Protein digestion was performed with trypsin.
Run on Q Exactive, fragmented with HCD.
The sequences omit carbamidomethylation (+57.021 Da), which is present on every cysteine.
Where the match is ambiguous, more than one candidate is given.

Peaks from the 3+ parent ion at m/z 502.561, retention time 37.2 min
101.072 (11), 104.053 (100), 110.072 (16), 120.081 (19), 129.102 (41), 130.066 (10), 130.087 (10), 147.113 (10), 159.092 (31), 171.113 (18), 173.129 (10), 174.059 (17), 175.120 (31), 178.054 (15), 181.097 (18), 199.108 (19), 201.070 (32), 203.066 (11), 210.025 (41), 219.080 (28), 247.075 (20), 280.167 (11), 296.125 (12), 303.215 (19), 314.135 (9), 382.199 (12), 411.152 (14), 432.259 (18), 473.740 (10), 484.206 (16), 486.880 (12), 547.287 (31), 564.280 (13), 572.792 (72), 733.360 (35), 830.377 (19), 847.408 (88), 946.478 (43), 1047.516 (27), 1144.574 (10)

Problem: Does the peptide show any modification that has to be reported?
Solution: Modifications to report: none.

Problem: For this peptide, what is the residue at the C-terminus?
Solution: Arginine, R.

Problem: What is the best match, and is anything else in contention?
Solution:
* MDDPTVNWDEKR | 99%

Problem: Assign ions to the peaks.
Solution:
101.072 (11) [?], 104.053 (100) [M immonium], 110.072 (16) [?], 120.081 (19) [?], 129.102 (41) [?], 130.066 (10) [?], 130.087 (10) [?], 147.113 (10) [?], 159.092 (31) [W immonium], 171.113 (18) [int. PT-CO], 173.129 (10) [?], 174.059 (17) [?], 175.120 (31) [y1], 178.054 (15) [?], 181.097 (18) [int. PT-H2O], 199.108 (19) [int. PT], 201.070 (32) [?], 203.066 (11) [?], 210.025 (41) [?], 219.080 (28) [a2], 247.075 (20) [b2], 280.167 (11) [?], 296.125 (12) [int. DPT-H2O], 303.215 (19) [y2], 314.135 (9) [int. DPT], 382.199 (12) [y9+++], 411.152 (14) [?], 432.259 (18) [y3], 473.740 (10) [y7++], 484.206 (16) [?], 486.880 (12) [?], 547.287 (31) [y4], 564.280 (13) [y9-NH3++], 572.792 (72) [y9++], 733.360 (35) [y5], 830.377 (19) [y6-NH3], 847.408 (88) [y6], 946.478 (43) [y7], 1047.516 (27) [y8], 1144.574 (10) [y9]